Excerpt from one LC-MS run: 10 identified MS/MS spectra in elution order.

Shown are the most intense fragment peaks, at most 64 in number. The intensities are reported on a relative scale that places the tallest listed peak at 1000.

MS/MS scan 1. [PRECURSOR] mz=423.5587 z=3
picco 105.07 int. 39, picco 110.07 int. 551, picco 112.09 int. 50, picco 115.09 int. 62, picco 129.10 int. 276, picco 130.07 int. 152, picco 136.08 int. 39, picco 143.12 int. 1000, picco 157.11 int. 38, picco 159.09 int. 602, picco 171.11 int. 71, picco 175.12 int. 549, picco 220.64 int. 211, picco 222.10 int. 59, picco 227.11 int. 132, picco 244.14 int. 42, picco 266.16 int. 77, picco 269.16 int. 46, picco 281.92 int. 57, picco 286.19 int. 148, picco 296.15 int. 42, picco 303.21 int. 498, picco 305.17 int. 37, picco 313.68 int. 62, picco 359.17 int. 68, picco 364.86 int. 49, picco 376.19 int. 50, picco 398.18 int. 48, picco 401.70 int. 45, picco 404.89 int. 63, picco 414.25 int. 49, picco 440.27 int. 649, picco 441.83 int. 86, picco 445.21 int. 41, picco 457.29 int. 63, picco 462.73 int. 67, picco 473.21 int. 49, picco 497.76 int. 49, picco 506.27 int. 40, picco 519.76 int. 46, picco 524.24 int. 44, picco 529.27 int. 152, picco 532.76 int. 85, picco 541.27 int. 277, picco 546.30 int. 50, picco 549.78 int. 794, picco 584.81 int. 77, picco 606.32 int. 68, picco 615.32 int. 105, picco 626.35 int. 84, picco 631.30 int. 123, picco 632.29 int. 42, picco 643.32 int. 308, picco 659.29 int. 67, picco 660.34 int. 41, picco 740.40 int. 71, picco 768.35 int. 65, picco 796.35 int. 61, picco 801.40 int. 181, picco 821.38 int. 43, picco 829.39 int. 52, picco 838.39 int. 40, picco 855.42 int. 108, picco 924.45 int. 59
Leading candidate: GISRDNWHKR (0.99)
Monoisotopic mass: 1267.6534 Da
Assigned peaks: 110.07 (imm. H); 112.09 (imm. R-NH3); 143.12 (a2); 157.11 (y1-H2O); 159.09 (imm. W); 171.11 (b2); 175.12 (y1); 220.64 (y3++); 244.14 (int. SR); 266.16 (int. HK); 286.19 (y2-NH3); 303.21 (y2); 305.17 (y4-NH3++); 313.68 (y4++); 359.17 (int. SRD); 414.25 (b4); 440.27 (y3); 473.21 (int. SRDN); 497.76 (y7-NH3++); 506.27 (y7++); 529.27 (b5); 541.27 (y8-NH3++); 549.78 (y8++); 606.32 (y9++); 615.32 (a6); 626.35 (y4); 643.32 (b6); 740.40 (y5); 801.40 (a7); 829.39 (b7); 838.39 (y6-NH3); 855.42 (y6)

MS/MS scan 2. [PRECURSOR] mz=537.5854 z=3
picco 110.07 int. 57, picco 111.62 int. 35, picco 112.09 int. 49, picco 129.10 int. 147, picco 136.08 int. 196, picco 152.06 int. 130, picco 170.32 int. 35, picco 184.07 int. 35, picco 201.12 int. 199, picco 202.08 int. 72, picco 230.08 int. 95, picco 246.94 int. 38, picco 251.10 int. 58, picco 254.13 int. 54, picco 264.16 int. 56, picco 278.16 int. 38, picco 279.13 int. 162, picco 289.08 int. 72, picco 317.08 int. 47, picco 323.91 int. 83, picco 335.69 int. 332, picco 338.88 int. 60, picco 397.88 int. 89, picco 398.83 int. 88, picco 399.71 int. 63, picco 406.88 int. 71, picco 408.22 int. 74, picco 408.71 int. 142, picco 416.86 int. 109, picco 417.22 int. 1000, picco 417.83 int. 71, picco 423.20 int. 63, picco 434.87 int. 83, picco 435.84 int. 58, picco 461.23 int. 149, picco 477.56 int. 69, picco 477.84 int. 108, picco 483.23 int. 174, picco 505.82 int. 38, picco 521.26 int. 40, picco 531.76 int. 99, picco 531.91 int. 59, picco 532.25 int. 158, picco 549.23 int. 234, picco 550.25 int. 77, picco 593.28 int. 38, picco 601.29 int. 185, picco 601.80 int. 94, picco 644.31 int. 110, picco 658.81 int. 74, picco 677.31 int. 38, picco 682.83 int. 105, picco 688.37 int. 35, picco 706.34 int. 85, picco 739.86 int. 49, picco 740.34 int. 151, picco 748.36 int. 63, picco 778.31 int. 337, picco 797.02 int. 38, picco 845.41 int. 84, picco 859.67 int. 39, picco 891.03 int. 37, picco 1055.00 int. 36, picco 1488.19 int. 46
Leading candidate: NDYRNDQRNRPY (0.90)
Monoisotopic mass: 1609.7346 Da
Assigned peaks: 112.09 (imm. R-NH3); 136.08 (imm. Y); 202.08 (a2); 230.08 (b2); 279.13 (y2); 406.88 (y9+++); 408.71 (y6-NH3++); 417.22 (y6++); 461.23 (y10+++); 531.76 (y8++); 531.91 (prec-NH3+++); 532.25 (y4-NH3); 601.29 (y9-NH3++); 706.34 (b11-H2O++); 740.34 (y11-NH3++); 778.31 (b6)

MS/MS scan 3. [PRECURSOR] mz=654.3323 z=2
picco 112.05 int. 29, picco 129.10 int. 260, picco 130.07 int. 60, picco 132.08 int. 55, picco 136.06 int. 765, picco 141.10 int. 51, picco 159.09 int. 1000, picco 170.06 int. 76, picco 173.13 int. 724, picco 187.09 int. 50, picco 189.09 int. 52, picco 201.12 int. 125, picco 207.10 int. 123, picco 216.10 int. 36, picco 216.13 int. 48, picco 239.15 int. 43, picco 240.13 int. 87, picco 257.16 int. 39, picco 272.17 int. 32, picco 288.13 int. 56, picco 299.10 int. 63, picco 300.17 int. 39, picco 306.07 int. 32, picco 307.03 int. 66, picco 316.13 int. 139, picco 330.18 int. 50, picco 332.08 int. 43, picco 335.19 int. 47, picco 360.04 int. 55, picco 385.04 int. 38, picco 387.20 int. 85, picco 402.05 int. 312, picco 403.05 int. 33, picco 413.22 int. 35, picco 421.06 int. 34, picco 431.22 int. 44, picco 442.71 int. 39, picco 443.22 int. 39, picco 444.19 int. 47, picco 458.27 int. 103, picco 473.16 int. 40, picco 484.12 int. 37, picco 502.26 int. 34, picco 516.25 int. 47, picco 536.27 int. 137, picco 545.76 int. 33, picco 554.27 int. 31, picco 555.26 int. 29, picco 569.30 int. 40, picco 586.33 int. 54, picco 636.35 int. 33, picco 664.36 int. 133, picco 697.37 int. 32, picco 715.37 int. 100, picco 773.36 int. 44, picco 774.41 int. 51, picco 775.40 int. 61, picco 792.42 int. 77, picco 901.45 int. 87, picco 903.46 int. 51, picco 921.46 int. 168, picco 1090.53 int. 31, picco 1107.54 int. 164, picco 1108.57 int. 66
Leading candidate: SLWEQKGGSKTS (0.99)
Monoisotopic mass: 1306.6517 Da
Assigned peaks: 159.09 (imm. W); 173.13 (a2); 189.09 (y2-H2O); 201.12 (b2); 207.10 (y2); 216.13 (int. SK); 257.16 (int. QK); 272.17 (int. LW-CO); 288.13 (int. WE-CO); 300.17 (int. LW); 316.13 (int. WE); 330.18 (int. KGGS); 335.19 (y3); 387.20 (b3); 443.22 (int. EQKG); 444.19 (int. WEQ); 516.25 (b4); 536.27 (y6); 545.76 (y10-NH3++); 554.27 (y10++); 664.36 (y7); 774.41 (y8-H2O); 775.40 (y8-NH3); 792.42 (y8); 903.46 (y9-H2O); 921.46 (y9); 1107.54 (y10)

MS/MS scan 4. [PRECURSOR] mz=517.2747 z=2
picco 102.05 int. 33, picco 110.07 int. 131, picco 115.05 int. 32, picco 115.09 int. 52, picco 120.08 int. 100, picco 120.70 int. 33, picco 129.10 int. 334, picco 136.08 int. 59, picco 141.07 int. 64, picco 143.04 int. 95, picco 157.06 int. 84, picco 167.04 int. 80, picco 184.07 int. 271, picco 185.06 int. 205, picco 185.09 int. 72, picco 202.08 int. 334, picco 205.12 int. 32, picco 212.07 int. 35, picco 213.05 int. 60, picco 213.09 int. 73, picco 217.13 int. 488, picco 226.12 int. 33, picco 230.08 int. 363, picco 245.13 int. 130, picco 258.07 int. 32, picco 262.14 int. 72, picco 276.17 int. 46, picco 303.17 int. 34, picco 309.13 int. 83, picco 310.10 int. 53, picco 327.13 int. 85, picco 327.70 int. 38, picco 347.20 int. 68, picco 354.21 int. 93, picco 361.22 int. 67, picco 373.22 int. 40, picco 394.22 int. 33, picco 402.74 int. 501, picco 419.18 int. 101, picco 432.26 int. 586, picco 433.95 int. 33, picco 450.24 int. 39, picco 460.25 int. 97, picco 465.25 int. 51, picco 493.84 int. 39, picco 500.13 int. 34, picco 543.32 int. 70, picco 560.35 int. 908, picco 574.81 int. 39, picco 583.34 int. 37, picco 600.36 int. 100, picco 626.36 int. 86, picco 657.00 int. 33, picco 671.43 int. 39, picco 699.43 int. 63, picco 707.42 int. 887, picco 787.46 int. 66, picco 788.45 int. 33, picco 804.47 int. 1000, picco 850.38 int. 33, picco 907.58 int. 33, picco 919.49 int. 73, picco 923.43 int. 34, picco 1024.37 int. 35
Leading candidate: NDPFKARVS (0.99)
Monoisotopic mass: 1032.5352 Da
Assigned peaks: 120.08 (imm. F); 185.09 (int. DP-CO); 202.08 (a2); 205.12 (y2); 212.07 (b2-H2O); 213.05 (b2-NH3); 213.09 (int. DP); 217.13 (int. PF-CO); 230.08 (b2); 245.13 (int. PF); 276.17 (int. FK); 310.10 (b3-NH3); 327.13 (b3); 354.21 (y6++); 361.22 (y3); 373.22 (int. PFK); 394.22 (y7-NH3++); 402.74 (y7++); 432.26 (y4); 460.25 (y8++); 543.32 (y5-NH3); 560.35 (y5); 600.36 (int. PFKAR); 699.43 (int. PFKARV); 707.42 (y6); 804.47 (y7)

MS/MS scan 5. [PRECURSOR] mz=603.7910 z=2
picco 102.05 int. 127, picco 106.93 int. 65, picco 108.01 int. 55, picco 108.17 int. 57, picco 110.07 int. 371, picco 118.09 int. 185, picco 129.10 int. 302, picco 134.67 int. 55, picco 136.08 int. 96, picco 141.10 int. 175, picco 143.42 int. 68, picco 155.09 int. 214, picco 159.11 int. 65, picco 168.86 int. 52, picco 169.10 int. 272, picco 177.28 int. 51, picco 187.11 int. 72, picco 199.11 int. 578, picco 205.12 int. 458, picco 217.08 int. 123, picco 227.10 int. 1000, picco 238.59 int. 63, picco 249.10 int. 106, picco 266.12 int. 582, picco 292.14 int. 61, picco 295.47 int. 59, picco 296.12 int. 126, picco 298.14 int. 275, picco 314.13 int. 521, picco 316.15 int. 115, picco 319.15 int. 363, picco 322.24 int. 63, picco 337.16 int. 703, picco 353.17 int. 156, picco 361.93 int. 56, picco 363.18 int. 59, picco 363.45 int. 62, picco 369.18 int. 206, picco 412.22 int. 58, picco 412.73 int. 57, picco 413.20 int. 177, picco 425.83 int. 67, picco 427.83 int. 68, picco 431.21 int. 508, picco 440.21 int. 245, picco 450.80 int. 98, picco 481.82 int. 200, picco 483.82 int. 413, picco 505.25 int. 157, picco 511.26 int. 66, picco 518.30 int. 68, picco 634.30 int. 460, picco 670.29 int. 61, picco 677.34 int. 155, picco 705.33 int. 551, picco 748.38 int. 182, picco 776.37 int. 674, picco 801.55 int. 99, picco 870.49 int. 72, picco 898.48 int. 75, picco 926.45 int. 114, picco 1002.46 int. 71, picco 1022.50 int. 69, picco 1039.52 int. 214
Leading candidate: HQAPAEAAPESV (0.99)
Monoisotopic mass: 1205.5677 Da
Assigned peaks: 102.05 (imm. E); 110.07 (imm. H); 118.09 (y1); 141.10 (int. AP-CO); 169.10 (int. AP); 187.11 (y2-H2O); 199.11 (int. PE-CO); 205.12 (y2); 217.08 (int. ES); 227.10 (int. PE); 249.10 (b2-NH3); 266.12 (b2); 296.12 (int. PES-H2O); 298.14 (int. PAE); 314.13 (int. PES); 316.15 (y3-H2O); 319.15 (b3-H2O); 337.16 (b3); 353.17 (b7++); 369.18 (int. APAE); 413.20 (y4-H2O); 431.21 (y4); 505.25 (b5); 634.30 (b6); 677.34 (a7); 705.33 (b7); 748.38 (a8); 776.37 (b8); 1002.46 (b10)

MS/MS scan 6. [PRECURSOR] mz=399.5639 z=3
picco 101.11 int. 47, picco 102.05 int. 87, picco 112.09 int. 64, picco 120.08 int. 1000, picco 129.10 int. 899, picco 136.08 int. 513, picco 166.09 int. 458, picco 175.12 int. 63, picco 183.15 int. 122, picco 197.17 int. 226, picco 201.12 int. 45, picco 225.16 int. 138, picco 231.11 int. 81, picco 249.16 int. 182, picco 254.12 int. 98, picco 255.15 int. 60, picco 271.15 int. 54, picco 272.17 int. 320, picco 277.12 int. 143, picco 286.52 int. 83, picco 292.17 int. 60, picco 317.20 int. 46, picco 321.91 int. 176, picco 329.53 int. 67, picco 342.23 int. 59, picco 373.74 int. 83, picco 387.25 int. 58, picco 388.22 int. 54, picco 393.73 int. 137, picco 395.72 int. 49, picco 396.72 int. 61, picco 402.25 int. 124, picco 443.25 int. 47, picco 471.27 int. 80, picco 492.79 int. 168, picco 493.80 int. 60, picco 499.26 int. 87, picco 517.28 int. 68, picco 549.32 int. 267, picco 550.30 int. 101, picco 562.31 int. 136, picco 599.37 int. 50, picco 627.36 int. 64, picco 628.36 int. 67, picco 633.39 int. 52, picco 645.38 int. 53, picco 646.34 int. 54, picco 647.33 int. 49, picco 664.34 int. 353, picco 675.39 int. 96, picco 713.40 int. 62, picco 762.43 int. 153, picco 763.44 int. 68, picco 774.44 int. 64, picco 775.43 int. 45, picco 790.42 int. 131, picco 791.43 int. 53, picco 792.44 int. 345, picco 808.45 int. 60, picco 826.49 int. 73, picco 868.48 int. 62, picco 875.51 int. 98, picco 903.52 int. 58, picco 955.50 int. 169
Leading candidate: KLYKNRVEF (0.99)
Monoisotopic mass: 1195.6713 Da
Assigned peaks: 101.11 (a1); 102.05 (imm. E); 112.09 (imm. R-NH3); 120.08 (imm. F); 136.08 (imm. Y); 166.09 (y1); 225.16 (b2-NH3); 271.15 (int. NR); 277.12 (y2-H2O); 292.17 (int. YK); 388.22 (b3-NH3); 393.73 (b6-NH3++); 396.72 (y6++); 402.25 (b6++); 499.26 (int. NRVE); 550.30 (y4); 562.31 (int. YKNR); 646.34 (y5-H2O); 664.34 (y5); 792.44 (y6); 955.50 (y7)

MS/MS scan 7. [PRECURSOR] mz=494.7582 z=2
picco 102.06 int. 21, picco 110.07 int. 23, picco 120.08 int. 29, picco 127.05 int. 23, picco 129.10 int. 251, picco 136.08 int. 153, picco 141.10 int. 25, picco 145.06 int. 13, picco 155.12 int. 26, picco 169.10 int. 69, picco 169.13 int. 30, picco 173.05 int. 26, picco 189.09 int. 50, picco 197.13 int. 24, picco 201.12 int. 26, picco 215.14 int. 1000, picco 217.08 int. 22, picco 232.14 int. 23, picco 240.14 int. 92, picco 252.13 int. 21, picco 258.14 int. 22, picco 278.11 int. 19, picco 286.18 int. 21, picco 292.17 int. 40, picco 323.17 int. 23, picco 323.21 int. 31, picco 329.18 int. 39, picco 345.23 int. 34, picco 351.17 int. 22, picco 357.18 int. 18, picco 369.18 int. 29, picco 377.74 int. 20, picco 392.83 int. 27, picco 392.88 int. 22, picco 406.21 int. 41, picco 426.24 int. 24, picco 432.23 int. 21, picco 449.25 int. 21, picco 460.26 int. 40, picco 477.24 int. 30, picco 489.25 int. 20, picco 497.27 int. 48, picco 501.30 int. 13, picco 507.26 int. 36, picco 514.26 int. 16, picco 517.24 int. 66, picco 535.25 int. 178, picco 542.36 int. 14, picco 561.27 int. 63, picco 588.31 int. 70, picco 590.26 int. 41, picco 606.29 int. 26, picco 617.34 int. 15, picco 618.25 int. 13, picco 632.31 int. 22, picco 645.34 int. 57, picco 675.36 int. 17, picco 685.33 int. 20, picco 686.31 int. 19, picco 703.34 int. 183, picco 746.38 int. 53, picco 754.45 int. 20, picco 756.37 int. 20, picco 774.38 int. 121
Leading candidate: GGYKEPAAPV (0.99)
Monoisotopic mass: 987.5025 Da
Assigned peaks: 102.06 (imm. E); 136.08 (imm. Y); 141.10 (int. PA-CO); 169.10 (int. PA); 197.13 (y2-H2O); 215.14 (y2); 240.14 (int. PAA); 258.14 (int. KE); 278.11 (b3); 286.18 (y3); 292.17 (int. YK); 369.18 (int. EPAA); 406.21 (b4); 426.24 (int. KEPA); 507.26 (a5); 517.24 (b5-H2O); 535.25 (b5); 632.31 (b6); 685.33 (b7-H2O); 686.31 (b7-NH3); 703.34 (b7); 746.38 (a8); 756.37 (b8-H2O); 774.38 (b8)

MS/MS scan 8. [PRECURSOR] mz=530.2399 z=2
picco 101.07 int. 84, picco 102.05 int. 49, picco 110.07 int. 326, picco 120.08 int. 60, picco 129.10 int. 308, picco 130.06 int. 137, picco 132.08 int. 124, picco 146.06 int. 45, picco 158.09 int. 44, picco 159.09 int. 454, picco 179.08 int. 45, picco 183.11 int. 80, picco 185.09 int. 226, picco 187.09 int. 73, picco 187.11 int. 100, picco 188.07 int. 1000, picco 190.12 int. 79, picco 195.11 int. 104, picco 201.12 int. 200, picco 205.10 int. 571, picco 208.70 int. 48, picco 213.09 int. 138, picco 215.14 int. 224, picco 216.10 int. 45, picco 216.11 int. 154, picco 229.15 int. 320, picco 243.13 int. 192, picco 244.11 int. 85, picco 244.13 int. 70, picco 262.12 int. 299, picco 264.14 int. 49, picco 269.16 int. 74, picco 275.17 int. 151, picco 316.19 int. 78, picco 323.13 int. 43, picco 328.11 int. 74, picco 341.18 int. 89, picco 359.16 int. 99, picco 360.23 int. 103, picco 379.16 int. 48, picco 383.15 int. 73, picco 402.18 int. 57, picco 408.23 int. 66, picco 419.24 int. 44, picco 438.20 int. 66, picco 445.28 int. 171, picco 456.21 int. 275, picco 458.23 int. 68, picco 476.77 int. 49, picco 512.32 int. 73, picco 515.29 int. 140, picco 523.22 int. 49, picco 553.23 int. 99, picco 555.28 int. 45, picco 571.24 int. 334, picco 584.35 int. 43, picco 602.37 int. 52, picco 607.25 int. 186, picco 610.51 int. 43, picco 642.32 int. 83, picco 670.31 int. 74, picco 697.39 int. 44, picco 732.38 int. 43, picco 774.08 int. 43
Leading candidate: DPDKDVQGW (0.99)
Monoisotopic mass: 1058.4669 Da
Assigned peaks: 101.07 (imm. Q); 159.09 (imm. W); 185.09 (a2); 187.09 (y1-H2O); 205.10 (y1); 213.09 (b2); 244.11 (y2-H2O); 262.12 (y2); 328.11 (b3); 341.18 (int. PDK); 359.16 (int. DKD); 438.20 (b4-H2O); 456.21 (b4); 458.23 (int. DKDV); 553.23 (b5-H2O); 555.28 (int. PDKDV); 571.24 (b5); 670.31 (b6); 732.38 (y6)

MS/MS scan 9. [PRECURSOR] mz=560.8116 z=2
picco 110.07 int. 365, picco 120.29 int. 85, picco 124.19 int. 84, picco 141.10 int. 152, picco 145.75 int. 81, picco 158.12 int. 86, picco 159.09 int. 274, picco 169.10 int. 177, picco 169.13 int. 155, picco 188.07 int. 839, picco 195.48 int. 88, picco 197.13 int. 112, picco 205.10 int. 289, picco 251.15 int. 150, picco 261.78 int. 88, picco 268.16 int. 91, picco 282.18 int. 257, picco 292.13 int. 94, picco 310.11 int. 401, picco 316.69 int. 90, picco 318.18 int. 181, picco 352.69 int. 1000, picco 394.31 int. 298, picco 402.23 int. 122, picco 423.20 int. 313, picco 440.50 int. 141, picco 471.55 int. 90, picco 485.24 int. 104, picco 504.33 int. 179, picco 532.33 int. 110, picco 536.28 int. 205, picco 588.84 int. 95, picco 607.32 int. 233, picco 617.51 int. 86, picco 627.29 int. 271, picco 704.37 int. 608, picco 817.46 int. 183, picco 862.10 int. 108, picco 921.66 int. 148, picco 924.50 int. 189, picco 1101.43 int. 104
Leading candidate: VPALLHGDLW (0.99)
Monoisotopic mass: 1119.6077 Da
Assigned peaks: 110.07 (imm. H); 159.09 (imm. W); 169.13 (a2); 197.13 (b2); 205.10 (y1); 268.16 (b3); 282.18 (int. PAL); 310.11 (int. HGD); 318.18 (y2); 423.20 (int. LHGD); 532.33 (int. PALLH); 627.29 (y5); 924.50 (y8)

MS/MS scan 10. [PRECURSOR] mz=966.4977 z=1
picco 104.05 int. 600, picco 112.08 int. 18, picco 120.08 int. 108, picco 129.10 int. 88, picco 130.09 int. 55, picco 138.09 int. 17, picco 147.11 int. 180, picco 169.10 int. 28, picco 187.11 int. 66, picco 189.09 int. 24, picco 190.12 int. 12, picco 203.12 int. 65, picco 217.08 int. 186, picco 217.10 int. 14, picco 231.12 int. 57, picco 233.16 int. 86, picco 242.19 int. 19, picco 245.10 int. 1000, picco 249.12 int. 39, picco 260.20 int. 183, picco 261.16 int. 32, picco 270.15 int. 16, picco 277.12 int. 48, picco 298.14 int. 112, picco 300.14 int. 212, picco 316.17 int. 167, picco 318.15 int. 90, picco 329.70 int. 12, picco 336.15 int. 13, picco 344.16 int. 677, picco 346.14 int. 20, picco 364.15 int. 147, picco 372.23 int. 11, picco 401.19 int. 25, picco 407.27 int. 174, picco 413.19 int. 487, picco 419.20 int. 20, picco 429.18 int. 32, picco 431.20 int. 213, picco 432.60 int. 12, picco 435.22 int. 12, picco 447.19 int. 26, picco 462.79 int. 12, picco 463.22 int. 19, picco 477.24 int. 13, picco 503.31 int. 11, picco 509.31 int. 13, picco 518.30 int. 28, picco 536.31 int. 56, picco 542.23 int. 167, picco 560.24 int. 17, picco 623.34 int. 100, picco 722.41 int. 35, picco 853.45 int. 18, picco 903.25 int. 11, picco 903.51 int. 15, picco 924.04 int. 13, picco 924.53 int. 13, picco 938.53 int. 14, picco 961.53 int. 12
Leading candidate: (ac)-AMVSEFLK (0.99)
Monoisotopic mass: 965.4892 Da
Assigned peaks: 104.05 (imm. M); 120.08 (imm. F); 129.10 (y1-H2O); 147.11 (y1); 169.10 (int. VS-H2O); 187.11 (int. VS); 189.09 (int. SE-CO); 203.12 (int. MV-CO); 217.08 (int. SE); 217.10 (a2); 231.12 (int. MV); 233.16 (int. FL-CO); 242.19 (y2-H2O); 245.10 (b2); 249.12 (int. EF-CO); 260.20 (y2); 261.16 (int. FL); 277.12 (int. EF); 300.14 (int. MVS-H2O); 316.17 (a3); 318.15 (int. MVS); 344.16 (b3); 346.14 (int. SEF-H2O); 364.15 (int. SEF); 407.27 (y3); 413.19 (b4-H2O); 431.20 (b4); 447.19 (int. MVSE); 463.22 (int. VSEF); 477.24 (int. SEFL); 518.30 (y4-H2O); 536.31 (y4); 542.23 (b5-H2O); 560.24 (b5); 623.34 (y5); 722.41 (y6); 853.45 (y7)

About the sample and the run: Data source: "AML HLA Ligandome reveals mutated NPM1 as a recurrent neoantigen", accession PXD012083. This sample is of Homo sapiens origin. The sample: material: peripheral blood mononuclear cells; clinical group: acute myeloid leukemia; extract: HLA-bound peptides (immunoprecipitation). The analysis was done without digesting the sample with a protease. The experiment used HCD for fragmentation.